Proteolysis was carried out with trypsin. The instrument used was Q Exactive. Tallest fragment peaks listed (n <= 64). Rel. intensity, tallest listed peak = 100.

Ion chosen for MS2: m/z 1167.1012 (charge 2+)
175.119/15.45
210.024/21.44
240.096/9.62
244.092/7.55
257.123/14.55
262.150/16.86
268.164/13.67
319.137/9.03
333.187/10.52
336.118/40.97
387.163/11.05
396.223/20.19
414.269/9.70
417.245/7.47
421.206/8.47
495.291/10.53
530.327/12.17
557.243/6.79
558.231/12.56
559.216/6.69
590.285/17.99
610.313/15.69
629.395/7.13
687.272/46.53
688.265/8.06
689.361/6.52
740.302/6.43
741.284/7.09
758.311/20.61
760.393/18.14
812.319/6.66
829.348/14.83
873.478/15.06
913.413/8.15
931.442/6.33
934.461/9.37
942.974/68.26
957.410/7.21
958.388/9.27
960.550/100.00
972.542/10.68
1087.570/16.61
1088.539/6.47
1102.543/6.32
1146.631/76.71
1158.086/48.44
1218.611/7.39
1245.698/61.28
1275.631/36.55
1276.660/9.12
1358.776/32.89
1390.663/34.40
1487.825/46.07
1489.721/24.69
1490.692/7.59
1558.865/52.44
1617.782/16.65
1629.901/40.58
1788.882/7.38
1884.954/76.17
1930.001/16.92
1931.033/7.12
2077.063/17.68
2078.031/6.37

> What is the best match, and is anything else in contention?
  QQFGNEAAEIVWPYAVLLER (high)

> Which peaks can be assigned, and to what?
y8 (960.550); y9 (1146.631); y10 (1245.698); y13 (1558.865); parent-H2O^2+ (1158.086); b6-NH3 (687.272); y12 (1487.825); y14 (1629.901); y11 (1358.776); b7-NH3 (758.311); y18 (2077.063); y17 (1930.001); y1 (175.119); b8-NH3 (829.348); b2 (257.123); b5-NH3 (558.231); y4 (530.327); b3-NH3 (387.163); b2-NH3 (240.096); b9-NH3 (958.388); FGN internal (319.137); NE internal (244.092); y3 (417.245); b9-H2O (957.410); y5 (629.395); b5-H2O (557.243)

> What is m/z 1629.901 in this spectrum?
That peak, m/z 1629.901, is y14: the last 14 residues (AAEIVWPYAVLLER), charge 1+.

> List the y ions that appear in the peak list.
y1, y3, y4, y5, y8, y9, y10, y11, y12, y13, y14, y17 and y18.

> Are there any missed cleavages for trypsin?
Count: 0.